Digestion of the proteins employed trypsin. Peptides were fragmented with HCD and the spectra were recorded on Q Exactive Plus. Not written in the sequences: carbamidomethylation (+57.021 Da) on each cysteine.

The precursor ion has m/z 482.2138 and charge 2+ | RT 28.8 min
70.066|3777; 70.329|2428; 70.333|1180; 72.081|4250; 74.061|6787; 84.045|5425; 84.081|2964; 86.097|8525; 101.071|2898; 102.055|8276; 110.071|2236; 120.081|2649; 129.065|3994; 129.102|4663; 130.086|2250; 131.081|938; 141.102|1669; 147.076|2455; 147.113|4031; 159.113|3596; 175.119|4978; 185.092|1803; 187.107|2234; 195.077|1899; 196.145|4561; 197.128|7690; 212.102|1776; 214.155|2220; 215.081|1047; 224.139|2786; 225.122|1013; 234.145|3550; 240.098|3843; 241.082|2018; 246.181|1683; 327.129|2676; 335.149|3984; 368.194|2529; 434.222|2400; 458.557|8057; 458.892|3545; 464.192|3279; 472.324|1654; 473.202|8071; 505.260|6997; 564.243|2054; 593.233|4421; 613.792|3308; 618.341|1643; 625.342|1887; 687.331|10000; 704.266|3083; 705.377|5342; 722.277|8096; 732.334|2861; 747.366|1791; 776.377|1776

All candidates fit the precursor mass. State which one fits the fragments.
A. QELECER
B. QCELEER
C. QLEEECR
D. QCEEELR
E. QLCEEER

Chosen: C (QLEEECR). b and y ions matched: 3 for A, 1 for B, 5 for C, 1 for D and 2 for E.

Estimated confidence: 0.99
Fragment ions: 86.097: L/I immonium; 102.055: E immonium; 722.277: y5; 84.045: E-H2O immonium; 175.119: y1; 593.233: y4; 335.149: y2; 464.192: y3; 704.266: y5-H2O; 101.071: a1; 224.139: b2-H2O; 214.155: a2; 225.122: b2-NH3